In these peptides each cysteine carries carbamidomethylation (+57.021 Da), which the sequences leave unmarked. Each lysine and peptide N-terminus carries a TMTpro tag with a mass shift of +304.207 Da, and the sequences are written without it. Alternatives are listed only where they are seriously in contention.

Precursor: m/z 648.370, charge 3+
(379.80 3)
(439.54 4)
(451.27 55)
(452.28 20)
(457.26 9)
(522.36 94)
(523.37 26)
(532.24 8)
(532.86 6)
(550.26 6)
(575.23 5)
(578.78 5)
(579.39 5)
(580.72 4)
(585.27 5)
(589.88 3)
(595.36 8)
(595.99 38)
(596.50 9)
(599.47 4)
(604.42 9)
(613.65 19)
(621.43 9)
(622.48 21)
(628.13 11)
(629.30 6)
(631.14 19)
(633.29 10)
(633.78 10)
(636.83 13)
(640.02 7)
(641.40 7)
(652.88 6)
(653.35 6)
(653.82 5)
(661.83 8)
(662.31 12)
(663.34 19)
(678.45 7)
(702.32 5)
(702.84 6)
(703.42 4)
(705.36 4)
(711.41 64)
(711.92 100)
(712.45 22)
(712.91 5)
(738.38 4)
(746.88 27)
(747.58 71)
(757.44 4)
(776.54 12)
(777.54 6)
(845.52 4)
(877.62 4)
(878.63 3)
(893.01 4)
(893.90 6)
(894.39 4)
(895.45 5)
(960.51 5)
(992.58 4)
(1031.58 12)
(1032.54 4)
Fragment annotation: [(451.27, "y1"), (452.28, "y1+i"), (522.36, "y2"), (523.37, "y2+i"), (589.88, "b9^2"), (604.42, "b3"), (621.43, "y3"), (633.78, "b10^2"), (678.45, "y4"), (705.36, "b4"), (711.41, "b12^2"), (746.88, "b13^2"), (776.54, "b5"), (777.54, "b5+i"), (877.62, "b6"), (992.58, "b7")]
First choice: VTVTATDADSGVAK 99%
PTMs: only the fixed ones; Elemental formula: C71[13C]14H145N17[15N]4O29; Calculated monoisotopic mass: 1942.0868 Da; Explained intensity: 39%; Backbone bonds with an ion: 10 of 13; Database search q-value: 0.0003; Organism: Streptomyces formicae; Residues whose order the peaks leave open: V1-V3, A8-D9

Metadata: The sample comes from Streptomyces formicae. Recorded for this sample: material: whole-cell biomass; medium: SFM agar; time: 5 days growth. The peptides come from proteins digested with trypsin. Run on Orbitrap Eclipse, fragmented with CID. MS2 resolution: low (0.5 m/z tolerance).